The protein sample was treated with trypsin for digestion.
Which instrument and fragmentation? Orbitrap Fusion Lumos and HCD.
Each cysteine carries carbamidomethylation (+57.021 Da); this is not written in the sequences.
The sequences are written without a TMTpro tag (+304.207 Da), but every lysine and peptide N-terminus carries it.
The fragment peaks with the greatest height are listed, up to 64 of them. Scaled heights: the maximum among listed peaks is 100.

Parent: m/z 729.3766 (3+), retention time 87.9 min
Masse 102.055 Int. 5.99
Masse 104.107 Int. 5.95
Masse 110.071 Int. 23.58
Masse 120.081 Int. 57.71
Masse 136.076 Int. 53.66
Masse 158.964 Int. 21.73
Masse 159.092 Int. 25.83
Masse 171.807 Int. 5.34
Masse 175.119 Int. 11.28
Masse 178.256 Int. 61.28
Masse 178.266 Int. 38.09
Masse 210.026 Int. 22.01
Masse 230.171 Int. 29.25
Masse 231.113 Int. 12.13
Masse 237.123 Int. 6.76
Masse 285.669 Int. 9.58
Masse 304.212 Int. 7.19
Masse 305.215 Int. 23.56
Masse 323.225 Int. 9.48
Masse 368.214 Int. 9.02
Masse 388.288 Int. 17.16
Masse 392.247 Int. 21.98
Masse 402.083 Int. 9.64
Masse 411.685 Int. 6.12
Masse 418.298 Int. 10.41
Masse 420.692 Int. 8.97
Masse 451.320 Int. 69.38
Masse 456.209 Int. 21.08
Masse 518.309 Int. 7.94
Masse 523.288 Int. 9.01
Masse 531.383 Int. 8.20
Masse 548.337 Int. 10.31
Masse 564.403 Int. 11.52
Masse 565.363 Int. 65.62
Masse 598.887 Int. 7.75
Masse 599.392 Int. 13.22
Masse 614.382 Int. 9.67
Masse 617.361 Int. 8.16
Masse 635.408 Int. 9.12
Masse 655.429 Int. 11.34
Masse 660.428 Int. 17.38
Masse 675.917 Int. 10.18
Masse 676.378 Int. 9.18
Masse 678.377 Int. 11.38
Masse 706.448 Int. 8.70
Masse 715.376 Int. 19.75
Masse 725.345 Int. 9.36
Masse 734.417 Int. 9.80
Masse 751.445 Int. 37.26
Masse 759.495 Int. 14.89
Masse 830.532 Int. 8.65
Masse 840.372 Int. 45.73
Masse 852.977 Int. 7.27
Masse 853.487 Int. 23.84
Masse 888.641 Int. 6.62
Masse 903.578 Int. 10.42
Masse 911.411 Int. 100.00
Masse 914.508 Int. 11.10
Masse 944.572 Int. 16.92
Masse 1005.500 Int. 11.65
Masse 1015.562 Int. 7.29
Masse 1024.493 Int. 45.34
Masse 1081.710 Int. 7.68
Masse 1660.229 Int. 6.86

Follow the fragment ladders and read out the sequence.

Precursor neutral mass is 2185.108 Da (m/z 729.3766, charge state 3+).

For the y series, read from the C-terminus and start from water plus a proton (19.018):
y1 451.320: +432.302 = K(+304.21)
y2 565.363: +114.043 = N
y3 751.445: +186.082 = W
y4 914.508: +163.063 = Y
y5 1015.562: +101.054 = T
Remainder from the last y ion to MH+: 1170.55 = unidentified residues

b series from the N-terminal end, starting value H+ (1.007):
b1 392.247: +391.240 = S with the terminal +304.21
b2 523.288: +131.041 = M
b4 725.345: +202.057 = perhaps D + S (order unknown)
b5 840.372: +115.027 = D
b6 911.411: +71.039 = A
b7 1024.493: +113.082 = L/I

Across the two ladders, b 1024.493 to the complement of y 1015.562: 147.07 = F

So far the sequence reads SM[gap 202.057]DALFTYWNK, with masses in place of the unread parts. I and L are not distinguished.

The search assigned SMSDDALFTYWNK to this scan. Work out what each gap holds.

SD weighs 202.059, for the gap of 202.057.
Calculated mass 2185.101 Da; observed 2185.108 Da.

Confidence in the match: very high
Peak assignments:
m/z 120.08: imm F
m/z 136.08: imm Y
m/z 159.09: imm W
m/z 305.22: cleaved tag
m/z 392.25: b1
m/z 451.32: y1
m/z 523.29: b2
m/z 548.34: y2-NH3
m/z 565.36: y2
m/z 725.35: b4
m/z 734.42: y3-NH3
m/z 751.45: y3
m/z 840.37: b5
m/z 911.41: b6
m/z 914.51: y4
m/z 1015.56: y5
m/z 1024.49: b7